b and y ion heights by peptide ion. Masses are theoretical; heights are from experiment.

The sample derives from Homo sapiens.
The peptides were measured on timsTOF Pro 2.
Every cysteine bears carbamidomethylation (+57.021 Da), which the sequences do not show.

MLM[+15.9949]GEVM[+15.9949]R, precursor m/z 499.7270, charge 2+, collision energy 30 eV
BEGIN PEAKS
322.154 [32] <y2>
392.167 [66] <b3>
421.223 [54] <y3>
550.265 [31] <y4>
578.231 [52] <b5>
607.287 [100] <y5>
754.322 [67] <y6>
867.406 [53] <y7>
END PEAKS

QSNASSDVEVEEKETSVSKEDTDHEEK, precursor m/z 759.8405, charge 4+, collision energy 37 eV
BEGIN PEAKS
401.178 [53] <b4>
542.257 [67] <y4>
609.268 [97] <y10++>
657.284 [41] <y5>
758.332 [37] <y6>
817.363 [100] <y14++>
881.411 [72] <y15++>
918.380 [38] <b9>
1002.401 [62] <y8>
1010.453 [69] <y17++>
1059.987 [69] <y18++>
1124.509 [62] <y19++>
1174.043 [73] <y20++>
1217.528 [25] <y10>
1318.588 [56] <y23++>
1633.719 [31] <y14>
END PEAKS

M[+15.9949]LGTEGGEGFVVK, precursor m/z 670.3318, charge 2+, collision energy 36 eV
BEGIN PEAKS
261.127 [44] <b2>
419.196 [58] <b4>
492.318 [27] <y4>
549.340 [19] <y5>
662.281 [35] <b7>
735.404 [28] <y7>
792.425 [43] <y8>
921.468 [100] <y9>
1022.515 [42] <y10>
1079.537 [31] <y11>
1094.482 [34] <b11>
END PEAKS

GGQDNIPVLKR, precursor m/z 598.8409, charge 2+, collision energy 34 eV
BEGIN PEAKS
303.214 [16] <y2>
358.136 [20] <b4>
416.298 [10] <y3>
472.179 [12] <b5>
515.366 [14] <y4>
585.263 [12] <b6>
612.419 [100] <y5>
682.315 [16] <b7>
725.503 [14] <y6>
781.384 [10] <b8>
839.546 [23] <y7>
894.468 [10] <b9>
954.573 [17] <y8>
1082.632 [7] <y9>
END PEAKS

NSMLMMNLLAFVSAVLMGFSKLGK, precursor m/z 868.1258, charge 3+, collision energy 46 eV
BEGIN PEAKS
446.207 [44] <b4>
532.345 [58] <y5>
577.247 [100] <b5>
736.435 [88] <y7>
834.481 [67] <y16++>
867.476 [56] <y8>
935.415 [47] <b8>
980.560 [67] <y9>
1013.565 [79] <y19++>
1079.628 [49] <y10>
1150.665 [62] <y11>
1237.697 [62] <y12>
1554.871 [25] <y15>
END PEAKS

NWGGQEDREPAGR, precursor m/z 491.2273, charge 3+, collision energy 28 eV
BEGIN PEAKS
301.130 [6] <b2>
303.178 [14] <y3>
343.191 [18] <y6++>
400.230 [5] <y4>
400.704 [17] <y7++>
415.172 [11] <b4>
465.225 [18] <y8++>
529.255 [12] <y9++>
529.273 [9] <y5>
557.765 [20] <y10++>
586.276 [100] <y11++>
679.316 [22] <y12++>
1072.444 [8] <b9>
END PEAKS

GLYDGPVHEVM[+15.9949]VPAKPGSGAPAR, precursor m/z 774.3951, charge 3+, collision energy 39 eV
BEGIN PEAKS
356.690 [84] <y8++>
420.738 [67] <y9++>
449.203 [32] <b4>
471.267 [46] <y5>
504.783 [87] <y11++>
558.299 [32] <y6>
603.277 [44] <b6>
607.779 [91] <b11++>
615.321 [40] <y7>
657.313 [70] <b12++>
702.346 [46] <b7>
712.374 [100] <y8>
741.890 [61] <y15++>
805.406 [42] <b15++>
810.420 [48] <y16++>
839.405 [31] <b8>
840.469 [79] <y9>
853.932 [38] <b16++>
859.954 [46] <y17++>
908.480 [38] <y18++>
911.506 [40] <y10>
936.991 [59] <y19++>
954.470 [42] <b19++>
968.447 [25] <b9>
994.505 [31] <y20++>
1008.559 [50] <y11>
1067.516 [34] <b10>
1074.033 [75] <b22++>
1076.036 [14] <y21++>
1214.551 [21] <b11>
1313.620 [39] <b12>
1481.709 [32] <b14>
END PEAKS

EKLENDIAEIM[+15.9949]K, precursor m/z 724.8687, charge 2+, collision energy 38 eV
BEGIN PEAKS
294.148 [83] <y2>
371.229 [47] <b3>
407.232 [67] <y3>
500.271 [81] <b4>
607.312 [19] <y5>
720.396 [36] <y6>
729.341 [45] <b6>
835.423 [77] <y7>
842.425 [57] <b7>
913.463 [56] <b8>
949.466 [34] <y8>
1042.505 [44] <b9>
1078.509 [100] <y9>
1155.589 [75] <b10>
1191.593 [52] <y10>
END PEAKS

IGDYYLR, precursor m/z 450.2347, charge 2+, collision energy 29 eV
BEGIN PEAKS
288.203 [45] <y2>
451.266 [53] <y3>
614.330 [75] <y4>
729.357 [67] <y5>
786.378 [100] <y6>
END PEAKS

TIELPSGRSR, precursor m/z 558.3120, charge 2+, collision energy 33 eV
BEGIN PEAKS
215.139 [83] <b2>
418.252 [54] <y3>
457.266 [50] <b4>
698.372 [42] <b7>
772.442 [76] <y7>
901.485 [100] <y8>
941.505 [46] <b9>
1014.569 [67] <y9>
END PEAKS